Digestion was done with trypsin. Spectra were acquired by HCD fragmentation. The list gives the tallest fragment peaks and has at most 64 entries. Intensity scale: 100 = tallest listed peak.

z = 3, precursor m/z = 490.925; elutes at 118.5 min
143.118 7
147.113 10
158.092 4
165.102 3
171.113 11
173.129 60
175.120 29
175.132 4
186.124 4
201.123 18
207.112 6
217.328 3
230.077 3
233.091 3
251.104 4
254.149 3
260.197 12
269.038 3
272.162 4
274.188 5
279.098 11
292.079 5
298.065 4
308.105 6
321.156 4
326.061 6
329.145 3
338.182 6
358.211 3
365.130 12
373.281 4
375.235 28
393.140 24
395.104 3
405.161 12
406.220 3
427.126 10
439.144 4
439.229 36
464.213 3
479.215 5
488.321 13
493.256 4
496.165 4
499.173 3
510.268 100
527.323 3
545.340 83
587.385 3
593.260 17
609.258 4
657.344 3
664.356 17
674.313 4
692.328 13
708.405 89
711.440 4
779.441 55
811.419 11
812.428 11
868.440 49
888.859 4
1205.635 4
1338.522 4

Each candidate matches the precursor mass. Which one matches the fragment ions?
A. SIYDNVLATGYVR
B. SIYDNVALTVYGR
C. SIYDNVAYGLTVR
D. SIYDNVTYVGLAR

The peptide is SIYDNVAYGLTVR (C).

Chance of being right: 99%
Labelled peaks:
175.120: y1+
274.188: y2+
375.235: y3+
488.321: y4+
545.340: y5+
708.405: y6+
779.441: y7+
201.123: b2+
479.215: b4+
593.260: b5+
692.328: b6+
158.092: y1-NH3+
358.211: y3-NH3+
674.313: b6-H2O+
173.129: a2+
143.118: internal VA-CO
171.113: internal VA
230.077: internal DN
251.104: internal YD-CO
254.149: internal GLT-H2O
272.162: internal GLT
279.098: internal YD
329.145: internal DNV
393.140: internal YDN